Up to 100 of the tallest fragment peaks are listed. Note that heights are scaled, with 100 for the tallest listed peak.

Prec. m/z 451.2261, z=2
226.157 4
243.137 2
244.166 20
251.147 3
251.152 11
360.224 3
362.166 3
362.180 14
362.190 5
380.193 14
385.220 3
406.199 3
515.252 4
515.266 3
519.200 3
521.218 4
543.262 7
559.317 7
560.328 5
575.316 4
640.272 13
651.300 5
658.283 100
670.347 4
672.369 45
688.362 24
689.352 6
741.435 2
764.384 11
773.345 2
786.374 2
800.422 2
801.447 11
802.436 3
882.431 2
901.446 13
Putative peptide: HLEYDPK - 0.98
Modifications: none
Molecular formula: C41H60N10O13
Calculated monoisotopic mass: 900.4341 Da
Precursor error: +3.9 ppm
Share of listed intensity explained: 60%
Bond coverage: 5 of 6
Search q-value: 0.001
Specificity: one end was not made by the enzyme
Residues whose order the peaks leave open: P6-K7
Peak identities: 658.283 -> b5; 244.166 -> y2; 362.180 -> b3-H2O; 380.193 -> b3; 901.446 -> precursor; 640.272 -> b5-H2O; 764.384 -> y6; 251.152 -> b2; 543.262 -> b4; 651.300 -> y5; 226.157 -> y2-H2O; 406.199 -> internal-LEY; 515.266 -> a4; 243.137 -> internal-LE

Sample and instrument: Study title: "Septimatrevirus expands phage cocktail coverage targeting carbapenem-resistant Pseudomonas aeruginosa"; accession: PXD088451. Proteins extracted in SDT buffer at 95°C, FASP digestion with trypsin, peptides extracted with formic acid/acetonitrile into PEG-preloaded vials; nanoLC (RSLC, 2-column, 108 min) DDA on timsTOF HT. Digest: trypsin. The instrument used was timsTOF HT.